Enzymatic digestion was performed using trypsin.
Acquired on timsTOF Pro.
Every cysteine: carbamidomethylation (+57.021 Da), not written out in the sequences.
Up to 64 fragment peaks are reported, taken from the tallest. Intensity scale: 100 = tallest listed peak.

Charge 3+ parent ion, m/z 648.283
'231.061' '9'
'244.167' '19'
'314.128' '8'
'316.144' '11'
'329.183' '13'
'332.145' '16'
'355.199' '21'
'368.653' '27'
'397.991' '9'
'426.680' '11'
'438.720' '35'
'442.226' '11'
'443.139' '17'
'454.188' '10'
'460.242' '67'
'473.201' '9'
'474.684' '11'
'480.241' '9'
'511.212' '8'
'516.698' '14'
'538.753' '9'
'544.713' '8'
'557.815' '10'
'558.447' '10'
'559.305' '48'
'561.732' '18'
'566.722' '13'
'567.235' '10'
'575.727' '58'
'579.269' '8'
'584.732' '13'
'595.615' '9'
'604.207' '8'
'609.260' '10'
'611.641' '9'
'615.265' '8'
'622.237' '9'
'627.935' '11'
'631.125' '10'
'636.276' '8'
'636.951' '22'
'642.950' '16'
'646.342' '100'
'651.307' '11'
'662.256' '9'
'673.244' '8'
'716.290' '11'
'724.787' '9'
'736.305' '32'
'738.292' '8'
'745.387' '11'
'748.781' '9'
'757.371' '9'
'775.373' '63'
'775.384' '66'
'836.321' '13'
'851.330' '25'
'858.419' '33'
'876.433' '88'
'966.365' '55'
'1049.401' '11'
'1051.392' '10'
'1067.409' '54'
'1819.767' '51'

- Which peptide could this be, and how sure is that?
  MRDGFEDDTTESVSEPK (confident, 99%)

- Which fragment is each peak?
  646.342 y6; 876.433 y8; 460.242 y4; 775.384 y7; 575.727 b10-H2O 2+; 966.365 b8; 1067.409 b9; 559.305 y5; 438.720 y8 2+; 858.419 y8-H2O; 736.305 b6; 368.653 b6 2+; 851.330 b7; 355.199 y3-H2O; 244.167 y2; 332.145 internal-TTE; 584.732 b10 2+; 1049.401 b9-H2O; 442.226 y4-H2O; 474.684 b8-H2O 2+; 480.241 y9-H2O 2+; 231.061 internal-DD; 757.371 y7-H2O

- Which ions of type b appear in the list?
  b6, b7, b8, b9 and b10.

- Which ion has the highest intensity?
  m/z 646.342 is assigned as y6, that is, the last 6 residues (SVSEPK), charge 1+.